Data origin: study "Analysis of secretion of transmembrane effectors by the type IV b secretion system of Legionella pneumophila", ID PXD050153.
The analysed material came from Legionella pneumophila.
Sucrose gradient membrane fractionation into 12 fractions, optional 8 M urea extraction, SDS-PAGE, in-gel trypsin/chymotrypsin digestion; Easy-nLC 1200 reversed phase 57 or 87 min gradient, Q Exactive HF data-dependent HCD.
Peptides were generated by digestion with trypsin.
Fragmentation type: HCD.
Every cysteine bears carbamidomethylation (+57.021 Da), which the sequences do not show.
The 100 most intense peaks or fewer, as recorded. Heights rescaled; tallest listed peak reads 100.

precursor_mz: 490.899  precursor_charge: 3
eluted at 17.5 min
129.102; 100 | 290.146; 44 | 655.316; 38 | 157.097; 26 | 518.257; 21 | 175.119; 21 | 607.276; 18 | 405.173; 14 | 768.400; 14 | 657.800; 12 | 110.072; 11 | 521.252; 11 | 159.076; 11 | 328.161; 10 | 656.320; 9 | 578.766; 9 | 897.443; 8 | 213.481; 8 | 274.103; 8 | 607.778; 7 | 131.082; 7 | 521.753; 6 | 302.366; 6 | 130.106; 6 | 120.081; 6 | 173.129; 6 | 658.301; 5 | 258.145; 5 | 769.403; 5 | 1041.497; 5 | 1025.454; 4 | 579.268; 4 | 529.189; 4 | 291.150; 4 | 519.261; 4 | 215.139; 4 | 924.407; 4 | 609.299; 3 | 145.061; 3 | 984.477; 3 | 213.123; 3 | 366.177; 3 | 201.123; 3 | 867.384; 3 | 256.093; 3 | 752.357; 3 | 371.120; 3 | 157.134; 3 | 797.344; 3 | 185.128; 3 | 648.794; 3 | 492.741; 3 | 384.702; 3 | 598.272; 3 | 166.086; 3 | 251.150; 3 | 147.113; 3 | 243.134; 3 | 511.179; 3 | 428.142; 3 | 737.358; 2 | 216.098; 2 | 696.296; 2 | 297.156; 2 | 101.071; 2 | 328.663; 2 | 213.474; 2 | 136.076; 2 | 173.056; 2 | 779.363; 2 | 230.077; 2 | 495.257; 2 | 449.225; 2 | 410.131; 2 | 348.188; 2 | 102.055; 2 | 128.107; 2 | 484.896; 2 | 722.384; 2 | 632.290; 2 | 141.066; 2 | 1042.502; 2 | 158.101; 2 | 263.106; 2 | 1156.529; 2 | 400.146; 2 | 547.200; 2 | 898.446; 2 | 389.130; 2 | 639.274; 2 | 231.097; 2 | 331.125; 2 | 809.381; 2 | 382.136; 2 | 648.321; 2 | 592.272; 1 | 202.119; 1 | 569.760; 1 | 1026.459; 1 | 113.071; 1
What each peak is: 175.119 -> y1+, 290.146 -> y2+, 405.173 -> y3+, 518.257 -> y4+, 655.316 -> y5+, 328.161 -> y5++, 768.400 -> y6+, 384.702 -> y6++, 897.443 -> y7+, 449.225 -> y7++, 984.477 -> y8+, 492.741 -> y8++, 1041.497 -> y9+, 521.252 -> y9++, 1156.529 -> y10+, 578.766 -> y10++, 607.276 -> y11++, 657.800 -> y12++, 157.097 -> b2+, 258.145 -> b3+, 648.794 -> b13++, 569.760 -> y10-H2O++, 598.272 -> y11-H2O++, 297.156 -> b4-H2O+, 129.102 -> a2+, 484.896 -> prec-H2O+++, 131.082 -> internal-TG-CO, 141.066 -> internal-TG-H2O, 145.061 -> internal-GS, 159.076 -> internal-TG, 173.056 -> internal-GD, 173.129 -> internal-VT-CO, 201.123 -> internal-VT, 215.139 -> internal-EI-CO, 230.077 -> internal-GDG, 243.134 -> internal-EI, 251.150 -> internal-IH, 256.093 -> internal-TGD-H2O, 274.103 -> internal-TGD, 331.125 -> internal-TGDG, 366.177 -> internal-HID, 389.130 -> internal-DGSE, 102.055 -> E immonium, 110.072 -> H immonium, 130.106 -> a2+ 13C, 158.101 -> b2+ 13C, 291.150 -> y2+ 13C, 328.663 -> y5++ 13C, 519.261 -> y4+ 13C, 521.753 -> y9++ 13C, 579.268 -> y10++ 13C, 607.778 -> y11++ 13C, 656.320 -> y5+ 13C, 658.301 -> y12++ 13C, 769.403 -> y6+ 13C, 898.446 -> y7+ 13C, 1042.502 -> y9+ 13C
Proposed sequence: GVTGDGSEIHIDDR
Estimated probability: 0.99
Elemental formula: C59H95N19O25 | Theoretical neutral mass: 1469.6746 Da | Explained intensity: 82% | Cleavages seen: 12 of 13 | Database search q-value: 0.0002 | Species: Legionella pneumophila | Termini: one end was not made by the enzyme | Order not shown by the fragments: G1-V2